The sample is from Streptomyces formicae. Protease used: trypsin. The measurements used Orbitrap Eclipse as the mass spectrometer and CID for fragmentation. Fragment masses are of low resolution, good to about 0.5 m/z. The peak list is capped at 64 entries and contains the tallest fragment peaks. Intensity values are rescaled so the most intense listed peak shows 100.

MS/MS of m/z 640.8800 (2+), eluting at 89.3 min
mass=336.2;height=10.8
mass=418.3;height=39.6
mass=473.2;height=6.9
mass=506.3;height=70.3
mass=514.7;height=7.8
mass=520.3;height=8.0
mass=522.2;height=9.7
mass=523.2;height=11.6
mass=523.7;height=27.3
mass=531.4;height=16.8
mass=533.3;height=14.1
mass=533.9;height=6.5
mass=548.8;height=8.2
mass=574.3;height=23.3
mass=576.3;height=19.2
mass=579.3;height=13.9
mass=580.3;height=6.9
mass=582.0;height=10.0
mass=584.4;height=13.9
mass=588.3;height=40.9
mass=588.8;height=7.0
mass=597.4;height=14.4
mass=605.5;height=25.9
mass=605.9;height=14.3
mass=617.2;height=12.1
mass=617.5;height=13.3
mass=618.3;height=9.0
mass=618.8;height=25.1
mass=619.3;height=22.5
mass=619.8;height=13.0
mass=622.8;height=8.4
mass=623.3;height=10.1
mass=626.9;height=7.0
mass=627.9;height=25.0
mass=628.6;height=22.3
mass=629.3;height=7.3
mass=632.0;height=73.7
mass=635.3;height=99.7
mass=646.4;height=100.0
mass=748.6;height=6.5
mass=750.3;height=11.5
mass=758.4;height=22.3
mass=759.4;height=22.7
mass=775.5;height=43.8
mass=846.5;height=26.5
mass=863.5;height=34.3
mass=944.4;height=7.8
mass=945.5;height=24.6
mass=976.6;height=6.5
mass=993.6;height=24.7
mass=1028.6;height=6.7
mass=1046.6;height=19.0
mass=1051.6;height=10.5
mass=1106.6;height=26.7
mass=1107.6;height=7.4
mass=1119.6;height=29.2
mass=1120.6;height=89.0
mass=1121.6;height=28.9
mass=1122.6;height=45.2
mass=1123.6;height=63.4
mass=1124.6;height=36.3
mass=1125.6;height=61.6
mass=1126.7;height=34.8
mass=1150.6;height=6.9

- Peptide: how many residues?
  Number of residues: 8.

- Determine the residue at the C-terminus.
  R = arginine.

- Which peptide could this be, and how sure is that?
  (tmtpro)-LLDEAFLR
Est. probability: 99%

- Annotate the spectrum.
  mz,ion
506.3,y4
635.3,y5
750.3,y6
863.5,y7
418.3,b1
531.4,b2
646.4,b3
775.5,b4
846.5,b5
993.6,b6
1106.6,b7
976.6,b6-NH3
632.0,precursor-H2O++
1107.6,b7 iso1